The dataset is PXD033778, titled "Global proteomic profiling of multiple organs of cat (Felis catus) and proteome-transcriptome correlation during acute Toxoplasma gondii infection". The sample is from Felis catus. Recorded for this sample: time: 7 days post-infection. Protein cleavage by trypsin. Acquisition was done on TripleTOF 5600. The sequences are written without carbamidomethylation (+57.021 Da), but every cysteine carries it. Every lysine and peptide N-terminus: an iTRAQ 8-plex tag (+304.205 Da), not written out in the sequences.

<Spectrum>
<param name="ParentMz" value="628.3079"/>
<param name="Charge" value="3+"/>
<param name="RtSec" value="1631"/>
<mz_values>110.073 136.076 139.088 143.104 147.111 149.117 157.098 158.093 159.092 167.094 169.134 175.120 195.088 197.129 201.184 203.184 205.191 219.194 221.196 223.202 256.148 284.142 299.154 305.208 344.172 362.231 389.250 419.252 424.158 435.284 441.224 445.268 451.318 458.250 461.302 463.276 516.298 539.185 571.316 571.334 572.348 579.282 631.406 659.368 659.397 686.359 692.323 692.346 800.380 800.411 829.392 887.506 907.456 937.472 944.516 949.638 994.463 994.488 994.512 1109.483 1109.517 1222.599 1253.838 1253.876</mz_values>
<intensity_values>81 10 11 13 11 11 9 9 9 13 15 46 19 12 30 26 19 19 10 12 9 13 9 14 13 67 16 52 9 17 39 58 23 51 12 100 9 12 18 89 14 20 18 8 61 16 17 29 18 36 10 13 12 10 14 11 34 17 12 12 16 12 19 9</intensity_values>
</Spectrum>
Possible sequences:
1. NCLTNFHGMDLTR (0.99)
Elemental formula: C72[13C]7H127N24[15N]O24S2; Precursor mass error: -6.0 ppm; Matched intensity: 19%; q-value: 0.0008; Order not fixed by the main ion series: L3-N5, G8-D10, L11-T12
Interpreted peaks: Imm-H at 110.073, y1-NH3+ at 158.093, y1+ at 175.120, y3+ at 389.250, b1+ at 419.252, b2+ at 579.282, y6+ at 692.346, y7+ at 829.392, b5+ at 907.456